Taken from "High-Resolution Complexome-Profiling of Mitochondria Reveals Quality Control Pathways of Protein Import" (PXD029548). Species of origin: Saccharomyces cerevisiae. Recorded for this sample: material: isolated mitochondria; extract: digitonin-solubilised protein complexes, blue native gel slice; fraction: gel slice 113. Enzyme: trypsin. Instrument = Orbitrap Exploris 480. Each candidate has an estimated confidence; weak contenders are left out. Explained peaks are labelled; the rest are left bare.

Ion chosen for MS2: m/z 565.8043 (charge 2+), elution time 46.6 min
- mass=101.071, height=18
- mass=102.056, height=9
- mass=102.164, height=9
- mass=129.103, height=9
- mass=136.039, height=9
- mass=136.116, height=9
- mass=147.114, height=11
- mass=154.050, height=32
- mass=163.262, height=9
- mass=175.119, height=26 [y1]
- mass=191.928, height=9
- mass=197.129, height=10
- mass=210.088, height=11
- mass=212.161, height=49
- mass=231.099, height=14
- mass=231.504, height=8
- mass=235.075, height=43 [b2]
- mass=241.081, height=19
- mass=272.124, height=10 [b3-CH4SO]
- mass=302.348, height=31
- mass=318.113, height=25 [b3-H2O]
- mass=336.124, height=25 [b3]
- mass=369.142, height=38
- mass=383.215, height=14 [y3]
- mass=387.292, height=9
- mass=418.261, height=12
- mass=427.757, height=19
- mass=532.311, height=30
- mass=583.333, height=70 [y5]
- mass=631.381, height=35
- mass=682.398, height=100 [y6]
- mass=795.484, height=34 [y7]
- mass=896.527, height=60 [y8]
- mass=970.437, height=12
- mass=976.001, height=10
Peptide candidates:
* SM(ox)TIVSIAHR (99%)
PTMs: oxidation on M2; Precursor error: +2.4 ppm; Share of listed intensity explained: 49%; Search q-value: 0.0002; From protein: ATP-dependent permease MDL2, mitochondrial (MDL2, P33311); Residues: 636-645; Neutral mass: 1129.594 Da; Order taken from the database: S1-M2, S6-I7, A8-H9